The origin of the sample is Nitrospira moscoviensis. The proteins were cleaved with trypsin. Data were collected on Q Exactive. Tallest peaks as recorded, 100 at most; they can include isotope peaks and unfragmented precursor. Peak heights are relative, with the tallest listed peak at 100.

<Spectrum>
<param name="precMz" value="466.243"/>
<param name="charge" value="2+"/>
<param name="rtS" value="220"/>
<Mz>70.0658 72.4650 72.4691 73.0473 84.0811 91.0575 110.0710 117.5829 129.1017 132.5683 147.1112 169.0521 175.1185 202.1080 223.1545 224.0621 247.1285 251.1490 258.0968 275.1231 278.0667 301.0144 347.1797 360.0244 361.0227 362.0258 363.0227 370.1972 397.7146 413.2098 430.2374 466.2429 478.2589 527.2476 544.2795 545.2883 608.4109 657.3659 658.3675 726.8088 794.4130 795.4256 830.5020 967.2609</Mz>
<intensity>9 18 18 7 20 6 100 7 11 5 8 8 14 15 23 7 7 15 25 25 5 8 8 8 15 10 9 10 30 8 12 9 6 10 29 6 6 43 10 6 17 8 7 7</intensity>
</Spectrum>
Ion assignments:
| m/z | ion |
|---|---|
| 175.1185 | y1 |
| 430.2374 | y4 |
| 544.2795 | y5 |
| 657.3659 | y6 |
| 397.7146 | y7^2 |
| 275.1231 | b2 |
| 413.2098 | y4-NH3 |
| 370.1972 | b3-H2O |
| 247.1285 | a2 |
| 466.2429 | prec^2 |
| 223.1545 | int(HI-CO) |
| 251.1490 | int(HI) |
| 70.0658 | immonium P |
| 110.0710 | immonium H |
| 658.3675 | y6 M+1 |
Candidate: HHINPTGR, probability 0.99
Modified residues: none
Formula: C39H62N16O11
Calculated monoisotopic mass: 930.4784 Da
Intensity explained: 54%
Backbone bonds with an ion: 5 of 7
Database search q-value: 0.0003
Organism: Nitrospira moscoviensis
Measured neutral mass: 930.471 Da
Order taken from the database: P5-G7